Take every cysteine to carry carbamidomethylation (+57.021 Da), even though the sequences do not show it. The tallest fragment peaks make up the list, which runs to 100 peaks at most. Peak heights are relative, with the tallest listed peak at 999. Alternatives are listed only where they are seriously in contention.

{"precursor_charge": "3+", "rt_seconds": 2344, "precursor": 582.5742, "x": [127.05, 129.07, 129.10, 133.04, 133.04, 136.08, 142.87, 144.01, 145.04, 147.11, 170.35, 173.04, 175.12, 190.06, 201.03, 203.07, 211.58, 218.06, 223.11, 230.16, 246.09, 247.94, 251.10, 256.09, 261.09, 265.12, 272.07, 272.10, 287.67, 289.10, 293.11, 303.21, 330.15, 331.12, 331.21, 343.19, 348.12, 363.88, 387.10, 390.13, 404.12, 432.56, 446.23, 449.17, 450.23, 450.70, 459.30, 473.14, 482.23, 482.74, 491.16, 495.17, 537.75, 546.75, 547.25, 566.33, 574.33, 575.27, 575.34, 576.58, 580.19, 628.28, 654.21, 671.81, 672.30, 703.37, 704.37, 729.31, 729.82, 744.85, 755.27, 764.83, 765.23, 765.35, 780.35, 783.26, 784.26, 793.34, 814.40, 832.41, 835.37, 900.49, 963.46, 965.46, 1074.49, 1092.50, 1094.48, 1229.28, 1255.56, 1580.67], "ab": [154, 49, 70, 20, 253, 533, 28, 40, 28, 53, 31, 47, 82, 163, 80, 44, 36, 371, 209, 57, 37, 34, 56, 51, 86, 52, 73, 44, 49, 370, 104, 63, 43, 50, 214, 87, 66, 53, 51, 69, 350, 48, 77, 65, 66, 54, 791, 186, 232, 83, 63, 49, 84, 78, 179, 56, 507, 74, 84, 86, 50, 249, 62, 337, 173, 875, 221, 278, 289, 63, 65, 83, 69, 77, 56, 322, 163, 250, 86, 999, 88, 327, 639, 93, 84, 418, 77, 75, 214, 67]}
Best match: CGADSYEMEEDGVRK - confident, 99%
Molecular formula: C69H108N20O29S2 | Calculated monoisotopic mass: 1744.7032 Da | Precursor mass error: -1.4 ppm | Explained intensity: 74% | Bonds covered: 13 of 14 | Protein match: Epidermal growth factor receptor (EGFR, P00533) | Protein positions: 311-325 | Species: Homo sapiens | Order not fixed by the main ion series: G12-V13
Ion assignments: 129.07 -> GA internal, 129.10 -> y1-H2O, 133.04 -> a1, 136.08 -> imm(Y), 147.11 -> y1, 190.06 -> a2, 203.07 -> DS internal, 218.06 -> b2, 223.11 -> SY-CO internal, 230.16 -> y4 2+, 251.10 -> SY internal, 261.09 -> EM internal, 265.12 -> YE-CO internal, 287.67 -> y5 2+, 289.10 -> b3, 293.11 -> YE internal, 303.21 -> y2, 331.12 -> GADS internal, 343.19 -> y6-H2O 2+, 390.13 -> EME internal, 404.12 -> b4, 459.30 -> y4, 473.14 -> b5-H2O, 482.23 -> y8 2+, 491.16 -> b5, 495.17 -> DSYE internal, 537.75 -> y9-H2O 2+, 546.75 -> y9 2+, 574.33 -> y5, 576.58 -> prec-H2O 3+, 628.28 -> y10 2+, 654.21 -> b6, 671.81 -> y11 2+, 703.37 -> y6, 729.31 -> y12 2+, 729.82 -> y12 2+ 13C, 755.27 -> a7, 764.83 -> y13 2+, 783.26 -> b7, 793.34 -> y14 2+, 814.40 -> y7-H2O, 832.41 -> y7, 963.46 -> y8, 1074.49 -> y9-H2O, 1092.50 -> y9, 1255.56 -> y10

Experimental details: Organism: Homo sapiens. The sample: material: cells; extract: EGFR immunoprecipitate; method: AP-MS, Q Exactive. Acquired with HCD fragmentation.